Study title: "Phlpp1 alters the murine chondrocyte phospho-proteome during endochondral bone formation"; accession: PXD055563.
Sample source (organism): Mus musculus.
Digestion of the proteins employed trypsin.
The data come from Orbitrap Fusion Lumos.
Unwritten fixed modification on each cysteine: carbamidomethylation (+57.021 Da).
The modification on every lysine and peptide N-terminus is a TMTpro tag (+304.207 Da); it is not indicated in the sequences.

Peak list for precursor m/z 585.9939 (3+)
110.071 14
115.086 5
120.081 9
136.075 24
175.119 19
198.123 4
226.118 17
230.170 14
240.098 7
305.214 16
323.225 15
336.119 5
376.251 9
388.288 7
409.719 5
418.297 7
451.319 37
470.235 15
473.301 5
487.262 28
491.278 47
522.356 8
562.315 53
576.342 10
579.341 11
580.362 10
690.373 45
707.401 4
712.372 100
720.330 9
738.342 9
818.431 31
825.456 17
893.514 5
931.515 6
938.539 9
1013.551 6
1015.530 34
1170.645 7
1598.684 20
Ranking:
#1 ADAQQLLPQPQSR | 99%
Modifications: only the fixed ones
Formula: C69[13C]7H127N21[15N]2O24
Theoretical neutral mass: 1754.9600 Da
Matched intensity: 59%
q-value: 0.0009
Species: Mus musculus
Measured neutral mass: 1754.960 Da
Order not fixed by the main ion series: P8-Q9, P10-S12
Marked peaks:
- 175.119: y1
- 198.123: internal PQ-CO
- 226.118: internal PQ
- 305.214: tag ion
- 376.251: b1
- 470.235: y4-NH3
- 487.262: y4
- 491.278: b2
- 562.315: b3
- 690.373: b4
- 712.372: y6
- 818.431: b5
- 825.456: y7
- 931.515: b6
- 938.539: y8